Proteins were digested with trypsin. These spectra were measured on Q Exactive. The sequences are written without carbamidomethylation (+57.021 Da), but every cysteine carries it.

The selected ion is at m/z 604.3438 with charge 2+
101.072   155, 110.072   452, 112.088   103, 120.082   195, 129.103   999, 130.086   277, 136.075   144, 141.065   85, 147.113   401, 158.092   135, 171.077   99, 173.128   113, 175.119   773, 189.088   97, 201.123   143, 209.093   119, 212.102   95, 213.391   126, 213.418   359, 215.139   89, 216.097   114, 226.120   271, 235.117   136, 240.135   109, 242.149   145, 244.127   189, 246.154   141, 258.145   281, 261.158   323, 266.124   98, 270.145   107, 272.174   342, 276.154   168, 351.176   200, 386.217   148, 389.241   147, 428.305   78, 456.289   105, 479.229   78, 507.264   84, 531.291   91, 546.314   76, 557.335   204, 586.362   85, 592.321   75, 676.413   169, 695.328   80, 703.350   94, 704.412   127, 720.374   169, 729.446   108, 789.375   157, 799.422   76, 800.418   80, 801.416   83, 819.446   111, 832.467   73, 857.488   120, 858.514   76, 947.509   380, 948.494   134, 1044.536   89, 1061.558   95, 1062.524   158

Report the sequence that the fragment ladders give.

The precursor ion (m/z 604.3438, charge 2+) has a neutral mass of 1206.673 Da.

Take water plus a proton (19.018) as the start and read the y series from the C-terminus:
y1 147.113: +128.095 = K
y2 276.154: +129.041 = E
y3 389.241: +113.087 = L/I
y? 729.446: +340.205 = an open gap
Interval from the last y ion to the full peptide (MH+): 478.23 = an open gap

The b ladder begins at 1.007 (a proton) and is read from the N-terminus:
b? 351.176: +350.169 = an open gap
b? 479.229: +128.053 = Q
b? 592.321: +113.092 = L/I
b? 720.374: +128.053 = Q
b? 819.446: +99.072 = V
b? 1061.558: +242.112 = a gap consistent with E + L/I, or N + Q
Remaining mass between the last b ion and MH+ - H2O: 128.11 = K

Putting the steps together: (350.169 Da)QLQVLEK. This is not a full sequence. L = Leu or Ile.

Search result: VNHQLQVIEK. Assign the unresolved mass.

Gap 350.169 -> VNH (350.170)
The peptide's calculated mass is 1206.672 Da.

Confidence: 99%
Identified fragments:
- 129.103: y1-H2O
- 110.072: imm. H
- 147.113: y1
- 258.145: y2-H2O
- 130.086: y1-NH3
- 351.176: b3
- 720.374: b6
- 276.154: y2
- 101.072: imm. Q
- 389.241: y3
- 819.446: b7
- 729.446: y6
- 1061.558: b9
- 703.350: b6-NH3
- 531.291: b9++
- 1044.536: b9-NH3
- 507.264: internal-HQLQ
- 479.229: b4
- 592.321: b5